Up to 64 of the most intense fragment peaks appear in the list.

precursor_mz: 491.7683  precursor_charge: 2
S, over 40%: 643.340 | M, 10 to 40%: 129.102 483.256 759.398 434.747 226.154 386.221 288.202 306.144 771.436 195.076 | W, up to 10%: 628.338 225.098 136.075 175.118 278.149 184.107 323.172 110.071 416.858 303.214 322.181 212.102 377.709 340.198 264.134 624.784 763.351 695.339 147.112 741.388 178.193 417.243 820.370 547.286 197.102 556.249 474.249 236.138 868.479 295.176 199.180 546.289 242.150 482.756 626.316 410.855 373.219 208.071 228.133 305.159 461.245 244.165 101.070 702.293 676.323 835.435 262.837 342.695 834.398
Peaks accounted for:
175.118 y1 +R
288.202 y2 +L
417.243 y3 +E
546.289 y4 +E
643.340 y5 +P
771.436 y6 +K
386.221 y6++
868.479 y7 +P
434.747 y7++
212.102 b2 +NP
340.198 b3 +K
695.339 b6 +PEE
626.316 y5-NH3
377.709 y6-NH3++
195.076 b2-NH3
323.172 b3-NH3
184.107 a2
483.256 precursor-NH3++
226.154 int PK
Peptide call: NPKPEELR
Certainty: near certain
Modified residues: none
Mass error: -2.3 ppm
Matched intensity: 61%
Protein match: Protein PALS1 (PALS1, Q8N3R9)
Taxon: Homo sapiens
Precursor neutral mass: 981.522 Da
Residues whose order the peaks leave open: none

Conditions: The material is from Homo sapiens. Sample conditions: material: retinal pigment epithelium, organelle-enriched fraction; clinical group: no AMD (Minnesota Grading System stage 1). The sample was digested using trypsin. The data come from Orbitrap Fusion Lumos.